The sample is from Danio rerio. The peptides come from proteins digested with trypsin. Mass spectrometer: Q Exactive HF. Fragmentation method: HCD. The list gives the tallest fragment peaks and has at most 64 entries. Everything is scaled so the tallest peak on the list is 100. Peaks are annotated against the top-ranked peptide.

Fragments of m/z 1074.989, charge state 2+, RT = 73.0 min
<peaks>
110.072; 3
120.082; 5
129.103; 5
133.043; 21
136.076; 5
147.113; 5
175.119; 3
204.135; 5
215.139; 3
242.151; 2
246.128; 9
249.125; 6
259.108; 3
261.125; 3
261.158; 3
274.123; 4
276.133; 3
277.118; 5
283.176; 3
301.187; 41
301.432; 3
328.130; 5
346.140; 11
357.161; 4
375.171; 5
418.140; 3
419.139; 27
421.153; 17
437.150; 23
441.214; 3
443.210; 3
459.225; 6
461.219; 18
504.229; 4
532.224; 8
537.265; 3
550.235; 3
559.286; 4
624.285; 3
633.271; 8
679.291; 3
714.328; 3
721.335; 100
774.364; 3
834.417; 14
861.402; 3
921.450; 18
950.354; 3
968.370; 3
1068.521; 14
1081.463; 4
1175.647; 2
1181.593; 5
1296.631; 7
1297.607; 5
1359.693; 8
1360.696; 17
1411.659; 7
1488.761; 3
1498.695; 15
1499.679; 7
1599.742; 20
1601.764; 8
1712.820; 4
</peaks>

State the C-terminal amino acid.
Lysine [K].

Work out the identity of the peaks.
{"y1": 147.113, "y2": 204.135, "y3": 301.187, "y4": 461.219, "y5": 624.285, "y6": 721.335, "y7": 834.417, "y8": 921.450, "y9": 1068.521, "y11": 1296.631, "y12": 1411.659, "y13": 1498.695, "y14": 1599.742, "y15": 1712.820, "b2": 277.118, "b3": 437.150, "b4": 550.235, "b8": 968.370, "b9": 1081.463, "y1-H2O": 129.103, "y3-H2O": 283.176, "y4-H2O": 443.210, "b2-H2O": 259.108, "b3-H2O": 419.139, "b4-H2O": 532.224, "b5-H2O": 633.271, "b8-H2O": 950.354, "a2": 249.125, "internal IT": 215.139, "internal C[Carbamidomethyl]I-CO": 246.128, "internal PY": 261.125, "internal LF": 261.158, "internal C[Carbamidomethyl]I": 274.123, "internal C[Carbamidomethyl]IT-H2O": 357.161, "internal C[Carbamidomethyl]IT": 375.171, "internal PYC[Carbamidomethyl]": 421.153, "Imm-F": 120.082, "Imm-C(cam)": 133.043, "Imm-Y": 136.076}

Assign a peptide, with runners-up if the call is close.
EFC[Carbamidomethyl]ITSDDLFSLPYC[Carbamidomethyl]PGK
Certainty: confident, 99%